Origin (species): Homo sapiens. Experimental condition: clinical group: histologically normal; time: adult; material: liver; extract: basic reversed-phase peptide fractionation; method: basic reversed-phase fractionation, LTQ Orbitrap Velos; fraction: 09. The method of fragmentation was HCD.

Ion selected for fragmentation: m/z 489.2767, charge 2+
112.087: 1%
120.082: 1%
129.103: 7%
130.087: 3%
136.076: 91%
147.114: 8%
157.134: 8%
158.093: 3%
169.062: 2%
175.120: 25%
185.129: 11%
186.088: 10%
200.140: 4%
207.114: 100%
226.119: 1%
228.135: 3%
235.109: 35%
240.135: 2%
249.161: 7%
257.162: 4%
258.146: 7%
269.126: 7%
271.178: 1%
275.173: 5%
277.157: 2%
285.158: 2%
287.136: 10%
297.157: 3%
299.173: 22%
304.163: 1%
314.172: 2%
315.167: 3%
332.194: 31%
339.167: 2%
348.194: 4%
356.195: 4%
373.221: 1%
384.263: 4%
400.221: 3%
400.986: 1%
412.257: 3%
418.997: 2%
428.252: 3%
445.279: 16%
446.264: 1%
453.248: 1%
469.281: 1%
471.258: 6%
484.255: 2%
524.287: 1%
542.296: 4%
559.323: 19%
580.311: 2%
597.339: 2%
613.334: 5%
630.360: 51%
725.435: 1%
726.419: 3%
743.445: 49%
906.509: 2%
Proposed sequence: AYLANIGQK (0.99)
Modifications: none | Elemental formula: C44H72N12O13 | Bonds covered: 8 of 8 | Measured neutral mass: 976.539 Da | Order not shown by the fragments: none
Explained peaks:
129.103 → y1-H2O
130.087 → y1-NH3
136.076 → Y immonium
147.114 → y1
157.134 → internal LA-CO
158.093 → internal AN-CO
185.129 → internal LA
186.088 → internal AN
200.140 → internal NI-CO
207.114 → a2
228.135 → internal NI
235.109 → b2
249.161 → internal YL-CO
257.162 → y2-H2O
258.146 → y2-NH3
275.173 → y2
277.157 → internal YL
285.158 → internal NIG
299.173 → internal LAN
315.167 → y3-NH3
332.194 → y3
348.194 → b3
356.195 → internal ANIG
412.257 → internal LANI
428.252 → y4-NH3
445.279 → y4
542.296 → y5-NH3
559.323 → y5
613.334 → y6-NH3
630.360 → y6
726.419 → y7-NH3
743.445 → y7
906.509 → y8